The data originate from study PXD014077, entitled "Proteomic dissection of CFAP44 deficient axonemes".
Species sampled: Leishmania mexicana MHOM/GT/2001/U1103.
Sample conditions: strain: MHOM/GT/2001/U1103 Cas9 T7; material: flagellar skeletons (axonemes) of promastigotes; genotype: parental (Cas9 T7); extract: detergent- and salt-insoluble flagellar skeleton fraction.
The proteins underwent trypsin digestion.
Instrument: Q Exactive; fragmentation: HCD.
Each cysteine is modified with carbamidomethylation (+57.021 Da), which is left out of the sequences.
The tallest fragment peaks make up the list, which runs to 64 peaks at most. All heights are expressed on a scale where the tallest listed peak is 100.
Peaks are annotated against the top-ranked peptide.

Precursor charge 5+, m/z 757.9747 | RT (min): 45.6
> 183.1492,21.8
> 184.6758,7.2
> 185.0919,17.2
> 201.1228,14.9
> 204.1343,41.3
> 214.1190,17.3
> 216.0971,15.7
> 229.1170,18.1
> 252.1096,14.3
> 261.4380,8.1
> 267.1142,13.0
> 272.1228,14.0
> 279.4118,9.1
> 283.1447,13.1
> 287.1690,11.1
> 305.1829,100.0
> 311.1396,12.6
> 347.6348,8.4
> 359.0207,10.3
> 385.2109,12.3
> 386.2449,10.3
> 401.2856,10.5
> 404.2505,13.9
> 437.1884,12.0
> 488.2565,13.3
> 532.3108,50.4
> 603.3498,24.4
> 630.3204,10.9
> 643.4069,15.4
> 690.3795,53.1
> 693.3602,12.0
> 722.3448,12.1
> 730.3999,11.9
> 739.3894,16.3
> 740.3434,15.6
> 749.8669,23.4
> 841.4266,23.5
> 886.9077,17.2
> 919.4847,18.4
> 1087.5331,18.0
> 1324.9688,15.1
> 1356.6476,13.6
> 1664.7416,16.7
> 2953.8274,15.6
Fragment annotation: 204.1343: y2 +GK | 305.1829: y3 +T | 404.2505: y4 +V | 532.3108: y6 +GA | 603.3498: y7 +A | 690.3795: y8 +S | 919.4847: y10 +QT | 1356.6476: y14 | 886.9077: y18++ | 385.2109: b4 | 693.3602: b14++ | 287.1690: y3-H2O | 386.2449: y4-H2O | 1087.5331: y12-H2O | 841.4266: b18-H2O++ | 183.1492: a2 | 185.0919: internal-PS | 201.1228: internal-LS | 214.1190: internal-VGG | 216.0971: internal-GGT | 229.1170: internal-LD | 252.1096: internal-HN | 272.1228: internal-PSS
Ranking:
1. LPSSMLSHPLHGGAVGGTTGGVLDGMHNGEQTSAGAVTGK (0.90)
Monoisotopic mass: 3784.8261 Da
Mass error: +2.9 ppm
Matched intensity: 67%
Cleavages seen: 11 of 39
Taxon: Leishmania mexicana
Stretches of unproven order: L1-S4, M5-A14, V15-V22, L23-M26, H27-E30, Q31-T32, G35-A36, G39-K40